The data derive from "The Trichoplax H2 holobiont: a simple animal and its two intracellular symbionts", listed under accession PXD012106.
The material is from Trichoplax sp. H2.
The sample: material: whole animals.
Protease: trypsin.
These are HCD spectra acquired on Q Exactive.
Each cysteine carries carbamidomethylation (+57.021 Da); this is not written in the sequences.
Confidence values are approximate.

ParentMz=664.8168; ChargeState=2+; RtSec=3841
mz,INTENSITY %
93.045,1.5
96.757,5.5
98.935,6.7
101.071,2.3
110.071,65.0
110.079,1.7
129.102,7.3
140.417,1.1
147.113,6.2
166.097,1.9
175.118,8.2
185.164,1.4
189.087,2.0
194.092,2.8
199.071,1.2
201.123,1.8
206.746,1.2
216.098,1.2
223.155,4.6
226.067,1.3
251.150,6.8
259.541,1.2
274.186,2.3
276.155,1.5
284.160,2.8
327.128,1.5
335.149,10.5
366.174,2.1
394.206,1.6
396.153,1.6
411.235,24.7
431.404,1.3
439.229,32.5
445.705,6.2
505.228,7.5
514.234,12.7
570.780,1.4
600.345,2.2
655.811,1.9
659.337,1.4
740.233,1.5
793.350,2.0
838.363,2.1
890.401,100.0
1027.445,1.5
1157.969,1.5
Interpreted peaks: [(110.07, "H immonium"), (175.12, "y1"), (189.09, "b2"), (201.12, "internal-SL"), (223.16, "internal-LH-CO"), (251.15, "internal-LH"), (284.16, "b3-H2O"), (335.15, "y2"), (411.24, "a4"), (439.23, "b4"), (445.71, "y7^2+"), (505.23, "y8-H2O^2+"), (514.23, "y8^2+"), (570.78, "y9^2+"), (655.81, "precursor-H2O^2+"), (793.35, "y6"), (890.40, "y7")]
Top candidate: TSLHPEISECR
Reliability: 0.99
Share of listed intensity explained: 81%; Bond coverage: 6 of 10; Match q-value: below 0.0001; From protein: Xaa-Pro dipeptidase (TRIADDRAFT_23568, B3RVN9); Residues: 166-176